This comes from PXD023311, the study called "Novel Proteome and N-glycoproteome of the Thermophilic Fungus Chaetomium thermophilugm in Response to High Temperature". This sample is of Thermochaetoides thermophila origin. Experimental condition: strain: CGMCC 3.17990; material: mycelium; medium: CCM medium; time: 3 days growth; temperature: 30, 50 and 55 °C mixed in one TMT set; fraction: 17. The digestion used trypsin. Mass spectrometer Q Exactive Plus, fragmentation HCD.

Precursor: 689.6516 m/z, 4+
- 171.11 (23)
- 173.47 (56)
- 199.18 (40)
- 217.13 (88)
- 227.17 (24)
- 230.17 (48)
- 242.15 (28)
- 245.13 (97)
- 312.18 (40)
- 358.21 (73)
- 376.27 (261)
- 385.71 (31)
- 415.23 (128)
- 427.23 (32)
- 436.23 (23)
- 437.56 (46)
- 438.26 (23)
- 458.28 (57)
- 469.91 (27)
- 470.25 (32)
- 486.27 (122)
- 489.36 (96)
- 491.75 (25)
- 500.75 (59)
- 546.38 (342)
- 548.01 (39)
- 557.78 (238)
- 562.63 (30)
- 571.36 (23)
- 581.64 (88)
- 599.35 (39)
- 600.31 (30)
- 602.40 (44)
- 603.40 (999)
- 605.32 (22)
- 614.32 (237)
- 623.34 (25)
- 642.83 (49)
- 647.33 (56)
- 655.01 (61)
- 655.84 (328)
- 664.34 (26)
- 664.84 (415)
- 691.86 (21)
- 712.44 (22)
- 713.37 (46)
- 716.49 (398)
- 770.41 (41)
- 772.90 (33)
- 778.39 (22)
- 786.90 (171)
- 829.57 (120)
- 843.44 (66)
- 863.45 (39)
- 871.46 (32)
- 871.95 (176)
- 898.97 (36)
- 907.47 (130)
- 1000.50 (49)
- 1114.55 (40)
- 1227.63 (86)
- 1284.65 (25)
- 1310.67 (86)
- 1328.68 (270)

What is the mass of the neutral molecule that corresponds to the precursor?
Computed: 2754.577 Da. Method: (m/z − 1.00728) × 4.

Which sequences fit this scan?
(tmt)-AHANFTENLTPFLGALLIGGLK(tmt)
Certainty: very high

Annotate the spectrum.
m/z 171.11: int. LG
m/z 199.18: int. LL-CO
m/z 217.13: int. PF-CO
m/z 227.17: int. LL
m/z 230.17: cleaved tag
m/z 242.15: int. LGA
m/z 245.13: int. PF
m/z 312.18: b4++
m/z 358.21: int. PFL
m/z 376.27: y1
m/z 385.71: b5++
m/z 415.23: int. PFLG
m/z 427.23: b6-H2O++
m/z 436.23: b6++
m/z 438.26: b2
m/z 486.27: int. PFLGA
m/z 489.36: y2
m/z 491.75: b7-H2O++
m/z 500.75: b7++
m/z 546.38: y3
m/z 557.78: b8++
m/z 599.35: int. PFLGAL
m/z 603.40: y4
m/z 614.32: b9++
m/z 623.34: b4
m/z 655.84: b10-H2O++
m/z 664.84: b10++
m/z 713.37: b11++
m/z 716.49: y5
m/z 770.41: b5
m/z 778.39: b12-NH3++
m/z 786.90: b12++
m/z 829.57: y6
m/z 843.44: b13++
m/z 863.45: b14-NH3++
m/z 871.46: b6
m/z 871.95: b14++
m/z 898.97: b15-NH3++
m/z 907.47: b15++
m/z 1000.50: b7
m/z 1114.55: b8
m/z 1227.63: b9
m/z 1310.67: b10-H2O
m/z 1328.68: b10

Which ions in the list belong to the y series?
y1, y2, y3, y4, y5 and y6.

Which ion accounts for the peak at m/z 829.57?
m/z 829.57 represents y6, namely the last 6 residues (LIGGLK), charge 1+.

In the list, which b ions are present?
b2, b4, b5, b6, b7, b8, b9, b10, b11, b12, b13, b14 and b15.

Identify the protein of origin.
Glutathione S-transferase-like protein (CTHT_0066360, G0SGH6, Chaetomium thermophilum), residues 68 to 89.